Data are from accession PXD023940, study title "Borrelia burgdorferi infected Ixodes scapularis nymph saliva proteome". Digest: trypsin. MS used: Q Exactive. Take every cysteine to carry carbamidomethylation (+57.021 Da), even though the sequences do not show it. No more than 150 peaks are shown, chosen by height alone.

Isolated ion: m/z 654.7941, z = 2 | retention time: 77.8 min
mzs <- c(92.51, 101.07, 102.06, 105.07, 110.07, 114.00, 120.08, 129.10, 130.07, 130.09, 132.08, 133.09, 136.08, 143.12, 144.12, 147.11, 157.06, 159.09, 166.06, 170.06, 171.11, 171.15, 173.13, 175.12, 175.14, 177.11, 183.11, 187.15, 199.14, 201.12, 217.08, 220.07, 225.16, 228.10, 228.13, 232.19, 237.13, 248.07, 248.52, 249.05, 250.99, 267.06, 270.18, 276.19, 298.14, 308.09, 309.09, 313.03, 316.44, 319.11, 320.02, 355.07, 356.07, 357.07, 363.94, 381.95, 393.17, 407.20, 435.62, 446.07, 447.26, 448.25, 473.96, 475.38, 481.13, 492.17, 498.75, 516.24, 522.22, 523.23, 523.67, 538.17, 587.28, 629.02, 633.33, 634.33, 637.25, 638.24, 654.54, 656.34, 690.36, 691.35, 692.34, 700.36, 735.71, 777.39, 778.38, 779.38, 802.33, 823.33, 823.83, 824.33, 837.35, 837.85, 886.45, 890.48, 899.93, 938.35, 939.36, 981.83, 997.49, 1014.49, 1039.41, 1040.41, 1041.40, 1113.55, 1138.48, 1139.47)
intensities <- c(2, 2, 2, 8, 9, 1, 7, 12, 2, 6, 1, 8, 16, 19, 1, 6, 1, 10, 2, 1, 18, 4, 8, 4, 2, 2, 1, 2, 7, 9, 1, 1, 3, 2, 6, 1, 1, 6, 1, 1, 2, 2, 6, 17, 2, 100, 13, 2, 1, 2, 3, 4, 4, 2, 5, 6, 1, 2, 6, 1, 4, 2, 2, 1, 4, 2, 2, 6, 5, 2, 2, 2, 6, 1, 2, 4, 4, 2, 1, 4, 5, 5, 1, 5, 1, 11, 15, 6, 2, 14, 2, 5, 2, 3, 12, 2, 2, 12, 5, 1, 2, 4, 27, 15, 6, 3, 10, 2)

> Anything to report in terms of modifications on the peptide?
No, nothing to report.

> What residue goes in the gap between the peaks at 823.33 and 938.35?
The gap equals 115.02 and corresponds to aspartate (D), which has a residue mass of 115.03.

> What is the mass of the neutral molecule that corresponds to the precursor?
Mass (neutral) 1307.574 Da, computed as (m/z − 1.00728) × 2.

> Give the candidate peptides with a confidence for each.
GLVTDWDDMEK
Probability: 99%

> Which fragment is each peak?
1039.41: y8 | 143.12: a2 | 171.11: b2 | 1040.41: y8 isotope | 823.33: y6 | 938.35: y7 | 129.10: y1-H2O | 159.09: imm(W) | 1138.48: y9 | 147.11: y1 | 130.09: y1-NH3 | 270.18: b3 | 824.33: y6 isotope | 939.36: y7 isotope | 522.22: y4 | 637.25: y5 | 407.20: y3 | 102.06: imm(E) | 523.23: y4 isotope | 144.12: a2 isotope

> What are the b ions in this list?
b2 and b3.

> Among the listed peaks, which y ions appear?
y1, y3, y4, y5, y6, y7, y8 and y9.